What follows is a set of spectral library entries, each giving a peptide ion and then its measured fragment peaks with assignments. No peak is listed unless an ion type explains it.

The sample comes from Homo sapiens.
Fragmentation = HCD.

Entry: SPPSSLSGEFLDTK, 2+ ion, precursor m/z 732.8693
120.081 3 imm(F)
129.102 11 y1-H2O
147.113 9 y1
157.098 93 a2
167.082 10 b2-H2O
185.093 61 b2
248.161 23 y2
264.134 6 b3-H2O
282.145 8 b3
351.167 3 b4-H2O
363.189 10 y3
369.179 9 b4
447.222 31 GEFL internal
476.274 4 y4
551.285 7 b6-H2O
569.295 8 b6
583.287 4 y11-H2O²⁺
623.342 14 y5
640.825 8 y12²⁺
689.351 56 y13²⁺
809.405 17 y7
896.438 36 y8
1009.519 12 y9
1183.593 26 y11
1262.627 11 y12-H2O
1280.639 100 y12
ID confidence: 0.99

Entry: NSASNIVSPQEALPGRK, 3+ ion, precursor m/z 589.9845
129.103 12 y1-H2O
147.113 12 y1
174.088 33 a2
184.072 9 b2-H2O
185.056 10 b2-NH3
202.083 84 b2
226.119 37 PQ internal
229.147 6 y4²⁺
255.110 8 b3-H2O
256.093 10 b3-NH3
273.121 27 b3
315.167 14 SNI internal
327.203 7 NIV internal
355.163 9 PQE internal
457.289 100 y4
498.287 71 y9²⁺
541.804 55 y10²⁺
570.374 13 y5
641.412 37 y6
647.882 13 y12²⁺
748.421 13 y14²⁺
770.454 36 y7
783.932 28 y15²⁺
898.512 13 y8
995.562 56 y9
1082.605 46 y10
1181.655 12 y11
ID confidence: 0.99

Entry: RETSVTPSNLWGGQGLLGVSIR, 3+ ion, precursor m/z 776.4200
175.118 32 y1
183.113 6 VT-H2O internal
185.092 8 PS internal
201.123 25 VT internal
202.083 5 SN internal
281.123 10 PSN-H2O internal
284.197 5 GLL internal
288.201 5 y2
299.134 29 PSN internal
375.235 24 y3
531.324 44 y5
545.303 11 a5
573.304 9 b5
644.406 27 y6
646.352 7 a6
656.334 11 b6-H2O
674.344 71 b6
814.517 51 y8
858.435 8 b8
942.582 9 y9
972.471 52 b9
999.592 24 y10
1056.616 100 y11
1085.567 39 b10
1242.705 40 y12
ID confidence: 0.99

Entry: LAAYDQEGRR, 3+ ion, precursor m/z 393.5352
112.087 3 imm(R-NH3)
115.087 3 AA-CO internal
136.076 15 imm(Y)
143.082 3 AA internal
157.134 94 a2
175.119 17 y1
185.129 61 b2
207.113 16 AY-CO internal
235.108 6 AY internal
244.094 2 DQ internal
256.165 5 b3
279.097 3 YD internal
314.168 3 y5-H2O²⁺
314.662 5 y5-NH3²⁺
323.175 23 y5²⁺
350.135 3 AYD internal
371.215 6 y3-NH3
380.689 5 y6²⁺
388.243 8 y3
421.173 2 AAYD internal
462.220 13 y7²⁺
497.739 100 y8²⁺
500.260 4 y4-NH3
517.285 2 y4
533.258 67 y9²⁺
628.318 4 y5-NH3
743.344 12 y6-NH3
760.367 2 y6
906.406 3 y7-NH3
ID confidence: 0.99

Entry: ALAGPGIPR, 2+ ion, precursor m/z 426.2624
127.088 1 GP-CO internal
129.067 2 AG internal
155.083 2 GP internal
157.135 62 a2
175.121 7 y1
185.130 40 b2
211.145 1 IP internal
238.157 1 b3-H2O
242.152 6 LAG internal
255.147 5 y2-NH3
256.167 5 b3
270.171 36 y5²⁺
272.174 14 y2
283.141 2 AGPG internal
298.682 10 y6²⁺
313.189 4 b4
334.200 1 y7²⁺
368.230 2 y3-NH3
442.280 11 y4
539.335 38 y5
596.356 50 y6
667.393 100 y7
ID confidence: 0.99

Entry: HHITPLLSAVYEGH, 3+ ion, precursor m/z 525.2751
110.071 29 imm(H)
136.076 19 imm(Y)
156.076 48 y1
159.076 15 SA internal
213.098 60 y2
275.125 26 b2
284.654 10 b5-H2O²⁺
293.657 50 b5²⁺
324.132 12 y3-H2O
342.139 31 y3
350.200 12 b6²⁺
370.201 8 b3-H2O
388.209 14 b3
406.742 12 b7²⁺
441.253 25 b8-H2O²⁺
471.248 25 b4-H2O
489.255 45 b4
505.203 82 y4
604.271 45 y5
671.397 9 a6
675.310 20 y6
699.391 100 b6
744.324 5 y7-H2O
762.339 57 y7
812.479 17 b7
875.424 9 y8
881.498 11 b8-H2O
970.545 13 b9
ID confidence: 0.99